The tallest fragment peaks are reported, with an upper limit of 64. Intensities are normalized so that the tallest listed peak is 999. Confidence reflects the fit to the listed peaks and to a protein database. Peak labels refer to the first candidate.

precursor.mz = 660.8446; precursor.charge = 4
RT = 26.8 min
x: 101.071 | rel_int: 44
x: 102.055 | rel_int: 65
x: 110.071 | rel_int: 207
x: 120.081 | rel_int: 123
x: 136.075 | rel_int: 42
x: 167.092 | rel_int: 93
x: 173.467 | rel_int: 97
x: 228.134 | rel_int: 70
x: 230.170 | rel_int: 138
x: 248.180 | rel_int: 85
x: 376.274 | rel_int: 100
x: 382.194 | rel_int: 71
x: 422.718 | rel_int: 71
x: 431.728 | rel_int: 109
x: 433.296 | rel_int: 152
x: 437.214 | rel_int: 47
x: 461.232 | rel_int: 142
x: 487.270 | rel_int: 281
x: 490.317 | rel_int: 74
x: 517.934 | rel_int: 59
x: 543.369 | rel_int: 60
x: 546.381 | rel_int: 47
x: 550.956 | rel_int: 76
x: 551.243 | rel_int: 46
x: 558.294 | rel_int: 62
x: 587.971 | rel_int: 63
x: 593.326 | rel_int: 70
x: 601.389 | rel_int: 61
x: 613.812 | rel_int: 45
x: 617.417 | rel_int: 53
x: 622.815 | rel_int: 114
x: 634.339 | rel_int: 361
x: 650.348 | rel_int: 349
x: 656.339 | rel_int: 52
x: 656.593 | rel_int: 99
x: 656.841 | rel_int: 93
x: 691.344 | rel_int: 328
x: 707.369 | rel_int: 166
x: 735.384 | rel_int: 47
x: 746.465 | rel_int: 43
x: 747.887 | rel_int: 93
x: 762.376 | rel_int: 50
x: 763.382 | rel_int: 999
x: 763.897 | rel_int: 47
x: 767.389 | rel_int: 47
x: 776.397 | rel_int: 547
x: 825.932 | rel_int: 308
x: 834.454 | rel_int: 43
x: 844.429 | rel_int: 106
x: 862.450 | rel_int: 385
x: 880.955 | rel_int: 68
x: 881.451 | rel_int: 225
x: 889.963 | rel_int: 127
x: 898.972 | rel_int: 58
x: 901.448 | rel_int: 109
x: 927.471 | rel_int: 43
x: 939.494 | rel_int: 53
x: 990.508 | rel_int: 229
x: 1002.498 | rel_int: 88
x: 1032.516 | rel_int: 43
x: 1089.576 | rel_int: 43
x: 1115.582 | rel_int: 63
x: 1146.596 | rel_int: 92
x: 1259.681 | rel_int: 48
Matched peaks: 376.274 (y1 +K[+229.1629]), 433.296 (y2 +G), 593.326 (y3 +C[+57.0215]), 650.348 (y4 +G), 844.429 (y5 +H[+57.0215]), 422.718 (y5(2+)), 901.448 (y6 +G), 1002.498 (y7 +T), 1115.582 (y8 +L), 558.294 (y8(2+)), 622.815 (y9(2+) +E), 691.344 (y10(2+) +H), 461.232 (y10(3+)), 747.887 (y11(2+) +L), 776.397 (y12(2+) +G), 517.934 (y12(3+)), 825.932 (y13(2+) +V), 550.956 (y13(3+)), 889.963 (y14(2+) +Q), 939.494 (y15(2+) +V), 487.270 (b3 +[+229.1629]-DAA), 634.339 (b4 +F), 763.382 (b5 +E), 862.450 (b6 +V), 990.508 (b7 +Q), 1089.576 (b8 +V), 1146.596 (b9 +G), 1259.681 (b10 +L), 898.972 (b15(2+)), 613.812 (y9-18(2+)), 767.389 (y12-18(2+)), 880.955 (y14-18(2+)), 881.451 (y14-17(2+)), 735.384 (a5), 834.454 (a6), 656.339 (p-18(4+)), 656.593 (p-17(4+)), 228.134 (internal VQ), 437.214 (internal GLHE), 101.071 (immonium Q), 102.055 (immonium E), 110.071 (immonium H), 120.081 (immonium F), 230.170 (whole tag), 656.841 (p-17(4+) 13C)
Top candidate: [+229.1629]-DAAFEVQVGLHELTGH[+57.0215]GC[+57.0215]GK[+229.1629]
Confidence: 0.70
Not ruled out: none
Observed mass: 2639.349 Da

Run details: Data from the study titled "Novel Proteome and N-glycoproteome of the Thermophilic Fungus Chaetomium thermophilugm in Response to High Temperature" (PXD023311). The sample originates from Thermochaetoides thermophila. Sample details: strain: CGMCC 3.17990; material: mycelium; medium: CCM medium; time: 3 days growth; temperature: 30, 50 and 55 °C mixed in one TMT set; fraction: 18. Protease used: trypsin. Instrument and fragmentation method: Q Exactive Plus, HCD.